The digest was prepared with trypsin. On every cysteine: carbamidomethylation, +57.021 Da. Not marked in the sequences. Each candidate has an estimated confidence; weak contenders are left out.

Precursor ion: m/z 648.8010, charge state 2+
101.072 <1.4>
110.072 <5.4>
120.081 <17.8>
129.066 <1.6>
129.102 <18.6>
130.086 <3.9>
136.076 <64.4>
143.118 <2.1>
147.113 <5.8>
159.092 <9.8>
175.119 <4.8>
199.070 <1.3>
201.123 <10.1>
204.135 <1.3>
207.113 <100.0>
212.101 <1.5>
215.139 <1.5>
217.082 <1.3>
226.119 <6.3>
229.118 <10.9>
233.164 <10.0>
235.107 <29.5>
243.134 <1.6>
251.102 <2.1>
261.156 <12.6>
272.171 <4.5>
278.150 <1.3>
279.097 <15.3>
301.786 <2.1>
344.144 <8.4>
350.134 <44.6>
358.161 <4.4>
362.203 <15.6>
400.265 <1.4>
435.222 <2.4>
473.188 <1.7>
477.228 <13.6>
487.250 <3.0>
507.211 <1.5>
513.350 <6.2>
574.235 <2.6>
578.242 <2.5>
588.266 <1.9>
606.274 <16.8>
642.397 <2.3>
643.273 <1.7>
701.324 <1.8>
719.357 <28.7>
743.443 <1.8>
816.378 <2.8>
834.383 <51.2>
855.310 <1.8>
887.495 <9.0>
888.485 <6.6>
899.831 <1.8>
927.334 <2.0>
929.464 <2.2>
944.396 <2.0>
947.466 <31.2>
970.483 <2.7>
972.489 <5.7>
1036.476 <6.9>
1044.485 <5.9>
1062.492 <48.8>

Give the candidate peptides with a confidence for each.
1) AYDLDLEDTNK (very high)

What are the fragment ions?
147.113 y1
261.156 y2
362.203 y3
477.228 y4
606.274 y5
719.357 y6
834.383 y7
947.466 y8
1062.492 y9
235.107 b2
350.134 b3
578.242 b5
129.102 y1-H2O
130.086 y1-NH3
588.266 y5-H2O
816.378 y7-H2O
929.464 y8-H2O
1044.485 y9-H2O
207.113 a2
199.070 internal DT-H2O
201.123 internal DL-CO
215.139 internal LE-CO
217.082 internal DT
229.118 internal DL
243.134 internal LE
251.102 internal YD-CO
279.097 internal YD
344.144 internal DLD
358.161 internal DLE
473.188 internal DLED
507.211 internal YDLD
136.076 imm Y
Likely interfering peptide: WNGFHDDAIGSTELKPR [z=3] - y1 175.119, y2 272.171, y3 400.265, y4 513.350, y5 642.397, y6 743.443, y8 887.495